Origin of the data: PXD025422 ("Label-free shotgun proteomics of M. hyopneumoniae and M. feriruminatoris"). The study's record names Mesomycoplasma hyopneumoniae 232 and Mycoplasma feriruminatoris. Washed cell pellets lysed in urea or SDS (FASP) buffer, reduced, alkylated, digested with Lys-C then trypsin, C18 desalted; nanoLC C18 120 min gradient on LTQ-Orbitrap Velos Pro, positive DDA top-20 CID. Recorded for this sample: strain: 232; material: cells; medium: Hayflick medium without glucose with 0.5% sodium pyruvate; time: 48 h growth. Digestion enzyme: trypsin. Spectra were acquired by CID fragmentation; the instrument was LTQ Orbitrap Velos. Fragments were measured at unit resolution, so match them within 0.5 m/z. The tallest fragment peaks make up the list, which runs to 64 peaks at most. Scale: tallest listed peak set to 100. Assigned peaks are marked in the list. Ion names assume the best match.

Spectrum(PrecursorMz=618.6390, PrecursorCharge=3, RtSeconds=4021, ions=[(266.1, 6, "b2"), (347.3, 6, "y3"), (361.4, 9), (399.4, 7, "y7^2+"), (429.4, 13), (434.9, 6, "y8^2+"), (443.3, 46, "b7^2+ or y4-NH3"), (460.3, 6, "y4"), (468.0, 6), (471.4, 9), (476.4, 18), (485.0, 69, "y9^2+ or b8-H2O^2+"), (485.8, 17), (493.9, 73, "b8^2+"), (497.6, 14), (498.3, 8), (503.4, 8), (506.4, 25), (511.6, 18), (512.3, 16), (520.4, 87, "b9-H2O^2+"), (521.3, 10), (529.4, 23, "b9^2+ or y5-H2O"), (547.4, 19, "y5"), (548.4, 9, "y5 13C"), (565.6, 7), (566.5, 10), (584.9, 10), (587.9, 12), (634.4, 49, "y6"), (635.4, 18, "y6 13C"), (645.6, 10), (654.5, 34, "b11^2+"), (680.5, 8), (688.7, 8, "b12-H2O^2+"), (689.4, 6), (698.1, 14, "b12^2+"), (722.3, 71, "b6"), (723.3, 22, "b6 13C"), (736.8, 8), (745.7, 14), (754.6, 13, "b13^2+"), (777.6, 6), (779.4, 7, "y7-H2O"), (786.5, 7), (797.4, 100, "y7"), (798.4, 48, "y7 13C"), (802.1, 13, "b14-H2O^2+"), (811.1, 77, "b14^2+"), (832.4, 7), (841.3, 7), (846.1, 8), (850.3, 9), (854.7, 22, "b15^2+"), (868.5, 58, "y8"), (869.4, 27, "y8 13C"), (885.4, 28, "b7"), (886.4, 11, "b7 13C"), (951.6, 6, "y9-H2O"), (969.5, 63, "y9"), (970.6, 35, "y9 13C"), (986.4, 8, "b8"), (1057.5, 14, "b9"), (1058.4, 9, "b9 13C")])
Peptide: HQLDNNYTAYSSILSK (firm, 99%)
Elemental formula: C81H124N22O28 | Error: -0.2 ppm | From protein: P146 adhesin like-protein, p97 paralog (p146, Q5ZZM3) | Protein's organism: Mesomycoplasma hyopneumoniae | Observed mass: 1852.895 Da